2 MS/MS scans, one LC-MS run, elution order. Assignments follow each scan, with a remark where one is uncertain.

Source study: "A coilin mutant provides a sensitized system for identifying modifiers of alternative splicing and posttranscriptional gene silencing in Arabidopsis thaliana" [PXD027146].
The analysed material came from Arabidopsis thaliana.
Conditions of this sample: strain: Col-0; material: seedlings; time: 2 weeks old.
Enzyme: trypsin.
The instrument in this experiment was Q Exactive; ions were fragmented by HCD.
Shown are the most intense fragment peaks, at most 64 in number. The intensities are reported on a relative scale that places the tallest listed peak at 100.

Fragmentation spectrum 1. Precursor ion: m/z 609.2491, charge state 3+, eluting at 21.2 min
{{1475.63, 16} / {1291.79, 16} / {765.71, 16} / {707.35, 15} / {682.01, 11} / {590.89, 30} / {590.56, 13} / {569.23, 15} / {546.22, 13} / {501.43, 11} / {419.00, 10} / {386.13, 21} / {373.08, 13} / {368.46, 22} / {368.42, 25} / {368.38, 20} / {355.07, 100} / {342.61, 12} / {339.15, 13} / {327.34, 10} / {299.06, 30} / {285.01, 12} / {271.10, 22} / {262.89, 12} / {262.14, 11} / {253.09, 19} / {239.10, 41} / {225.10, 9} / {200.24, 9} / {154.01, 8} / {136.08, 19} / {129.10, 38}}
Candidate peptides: no reliable match

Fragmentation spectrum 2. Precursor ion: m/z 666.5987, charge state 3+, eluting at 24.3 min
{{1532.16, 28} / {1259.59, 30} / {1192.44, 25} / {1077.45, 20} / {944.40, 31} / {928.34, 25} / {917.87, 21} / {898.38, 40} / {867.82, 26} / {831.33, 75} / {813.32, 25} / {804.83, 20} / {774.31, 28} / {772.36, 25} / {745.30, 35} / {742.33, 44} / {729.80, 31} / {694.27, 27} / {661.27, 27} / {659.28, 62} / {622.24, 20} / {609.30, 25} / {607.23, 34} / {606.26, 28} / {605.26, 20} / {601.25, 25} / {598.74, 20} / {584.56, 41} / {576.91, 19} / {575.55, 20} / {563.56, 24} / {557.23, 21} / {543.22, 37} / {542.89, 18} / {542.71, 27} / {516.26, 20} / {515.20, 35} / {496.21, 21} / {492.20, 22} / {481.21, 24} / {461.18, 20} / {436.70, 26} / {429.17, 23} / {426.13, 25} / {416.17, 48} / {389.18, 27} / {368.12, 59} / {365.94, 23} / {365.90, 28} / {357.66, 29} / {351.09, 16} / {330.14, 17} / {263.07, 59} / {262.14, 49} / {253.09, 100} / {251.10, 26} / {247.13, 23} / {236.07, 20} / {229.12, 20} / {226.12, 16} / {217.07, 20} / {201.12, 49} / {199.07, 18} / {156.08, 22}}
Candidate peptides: not identified